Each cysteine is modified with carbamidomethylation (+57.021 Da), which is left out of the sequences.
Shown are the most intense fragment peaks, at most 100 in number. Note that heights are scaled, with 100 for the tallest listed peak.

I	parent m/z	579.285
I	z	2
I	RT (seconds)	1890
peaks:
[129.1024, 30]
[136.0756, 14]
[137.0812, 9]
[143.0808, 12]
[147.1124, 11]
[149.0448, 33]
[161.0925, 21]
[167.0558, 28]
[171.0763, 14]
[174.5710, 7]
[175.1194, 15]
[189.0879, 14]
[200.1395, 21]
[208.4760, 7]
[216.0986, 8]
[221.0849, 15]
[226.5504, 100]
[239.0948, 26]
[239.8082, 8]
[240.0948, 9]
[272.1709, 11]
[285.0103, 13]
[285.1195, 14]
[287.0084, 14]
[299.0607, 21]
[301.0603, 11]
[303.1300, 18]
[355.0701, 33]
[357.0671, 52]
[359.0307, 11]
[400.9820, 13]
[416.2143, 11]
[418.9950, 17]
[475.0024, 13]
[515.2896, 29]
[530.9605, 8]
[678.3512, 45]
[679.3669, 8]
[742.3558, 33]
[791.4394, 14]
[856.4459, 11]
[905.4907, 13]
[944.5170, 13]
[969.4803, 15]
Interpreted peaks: {"y1": 175.1194, "y6": 742.3558, "y8": 969.4803, "b2": 189.0879, "b3": 303.1300, "b4": 416.2143, "y7-CH4SO": 791.4394, "y8-CH4SO": 905.4907, "b2-H2O": 171.0763, "b3-H2O": 285.1195, "a2": 161.0925, "Imm-Y": 136.0756}
Possible identities:
#1 STNLYGM(+15.99)SLR, probable, 90%
PTMs: oxidation on M7; Chemical formula: C48H80N14O17S; Calculated monoisotopic mass: 1156.5547 Da; Cleavages seen: 4 of 9; Protein match: D-lactate dehydrogenase (cytochrome) (FOMPIDRAFT_129619, S8FJL4); Residues: 347-356; Order not fixed by the main ion series: S1-T2, Y5-L9

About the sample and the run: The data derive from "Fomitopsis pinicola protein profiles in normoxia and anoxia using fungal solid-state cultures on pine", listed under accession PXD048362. Sample species: Fomitopsis pinicola. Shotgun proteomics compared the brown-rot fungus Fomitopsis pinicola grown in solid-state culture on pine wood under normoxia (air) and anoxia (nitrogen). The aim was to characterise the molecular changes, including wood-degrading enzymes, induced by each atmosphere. Digested with trypsin. The mass spectrometer used for acquisition was Orbitrap Exploris 480.